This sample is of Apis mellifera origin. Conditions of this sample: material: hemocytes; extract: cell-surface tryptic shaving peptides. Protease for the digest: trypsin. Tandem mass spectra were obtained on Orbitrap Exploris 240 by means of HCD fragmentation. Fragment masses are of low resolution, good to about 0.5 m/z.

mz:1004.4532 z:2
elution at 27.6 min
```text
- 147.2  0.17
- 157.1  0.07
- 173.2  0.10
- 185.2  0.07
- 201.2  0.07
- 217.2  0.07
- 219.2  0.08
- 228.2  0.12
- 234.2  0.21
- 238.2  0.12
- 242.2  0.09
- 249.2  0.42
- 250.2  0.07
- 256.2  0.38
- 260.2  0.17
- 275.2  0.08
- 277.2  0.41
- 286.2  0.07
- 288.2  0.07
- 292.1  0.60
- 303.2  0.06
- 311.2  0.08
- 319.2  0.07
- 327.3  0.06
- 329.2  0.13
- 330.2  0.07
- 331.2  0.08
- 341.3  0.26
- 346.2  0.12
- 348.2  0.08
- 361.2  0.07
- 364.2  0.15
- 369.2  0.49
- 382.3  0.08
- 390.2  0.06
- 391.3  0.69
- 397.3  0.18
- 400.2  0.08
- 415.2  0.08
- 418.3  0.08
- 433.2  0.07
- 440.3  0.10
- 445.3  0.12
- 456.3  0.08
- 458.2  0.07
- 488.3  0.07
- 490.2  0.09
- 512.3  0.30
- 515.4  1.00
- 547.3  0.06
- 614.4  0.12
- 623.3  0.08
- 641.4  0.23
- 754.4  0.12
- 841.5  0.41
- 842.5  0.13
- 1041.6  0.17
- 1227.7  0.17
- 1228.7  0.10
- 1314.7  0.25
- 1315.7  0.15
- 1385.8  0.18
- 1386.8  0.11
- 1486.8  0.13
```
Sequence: FESSATASGESISLEDYSK 99%
PTMs: none | Matched intensity: 42% | Protein match: Heat shock protein 75 kDa, mitochondrial (LOC550968, A0A7M7RA97) | Position in protein: 466-484 | Species: Apis mellifera | Stretches of unproven order: F1-E2, S4-A5, G9-E10, S11-I12
Fragment matches:
m/z 147.2: y1
m/z 234.2: y2
m/z 397.3: y3
m/z 512.3: y4
m/z 641.4: y5
m/z 754.4: y6
m/z 841.5: y7
m/z 1041.6: y9
m/z 1227.7: y11
m/z 614.4: y11++
m/z 1314.7: y12
m/z 1385.8: y13
m/z 1486.8: y14
m/z 277.2: b2
m/z 364.2: b3
m/z 623.3: b6
m/z 217.2: y2-NH3
m/z 346.2: b3-H2O
m/z 433.2: b4-H2O
m/z 249.2: a2
m/z 842.5: y7 iso1
m/z 1228.7: y11 iso1
m/z 1315.7: y12 iso1
m/z 1386.8: y13 iso1